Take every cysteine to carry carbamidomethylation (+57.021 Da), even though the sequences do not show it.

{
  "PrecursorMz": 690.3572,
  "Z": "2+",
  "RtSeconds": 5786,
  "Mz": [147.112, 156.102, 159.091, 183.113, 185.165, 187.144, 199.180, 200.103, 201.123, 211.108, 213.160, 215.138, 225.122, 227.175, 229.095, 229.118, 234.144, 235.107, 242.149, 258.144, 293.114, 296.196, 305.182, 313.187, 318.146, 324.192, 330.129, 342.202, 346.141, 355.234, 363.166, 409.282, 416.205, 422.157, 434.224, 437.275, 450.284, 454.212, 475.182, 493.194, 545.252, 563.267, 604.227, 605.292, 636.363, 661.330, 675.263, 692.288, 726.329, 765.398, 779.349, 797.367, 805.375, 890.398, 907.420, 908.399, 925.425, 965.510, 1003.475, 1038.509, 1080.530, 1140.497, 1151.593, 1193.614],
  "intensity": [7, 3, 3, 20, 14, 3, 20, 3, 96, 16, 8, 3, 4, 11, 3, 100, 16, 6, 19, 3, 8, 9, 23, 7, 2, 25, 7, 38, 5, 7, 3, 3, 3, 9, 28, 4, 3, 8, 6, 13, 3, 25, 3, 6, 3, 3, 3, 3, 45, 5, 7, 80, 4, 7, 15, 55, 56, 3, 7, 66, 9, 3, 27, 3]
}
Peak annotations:
b_2 229.118
a_2 201.123
y_7 797.367
y_9 1038.509
y_8 925.425
y_8-NH3 908.399
y_6 726.329
b_3 342.202
y_4 434.224
y_10 1151.593
y_5 563.267
b_3-H2O 324.192
y_3 305.182
int IL-CO 199.180
int LQ 242.149
b_2-H2O 211.108
y_2 234.144
y_8-H2O 907.420
int VI-CO 185.165
int AYEE 493.194
int IL 227.175
int YEE 422.157
int YE 293.114
y_8-H2O^2 454.212
int VI 213.160
y_1 147.112
int LQA 313.187
int ILQ 355.234
y_7-H2O 779.349
int EEA 330.129
int AY 235.107
b_4-H2O 437.275
y_5-H2O 545.252
int QA 200.103
int QAY 363.166
Possible sequences: {"EVILQAYEEASK": "secure"}
PTMs: none
Chemical formula: C61H98N14O22
Calculated monoisotopic mass: 1378.6980 Da
Error: +1.3 ppm
Matched intensity: 87%
Bond coverage: 10 of 11
From protein: Protein phosphatase (B9G79_16310, A0A1Z3NC34)
Position in protein: 83-94
Organism: Bdellovibrio bacteriovorus

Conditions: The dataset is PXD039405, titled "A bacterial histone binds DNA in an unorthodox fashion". Conditions of this sample: organism: Bdellovibrio bacteriovorus; material: cells; extract: whole cell extract; method: Q Exactive, HCD, 120 min gradient. Protease: trypsin. Note that fragmentation was by HCD.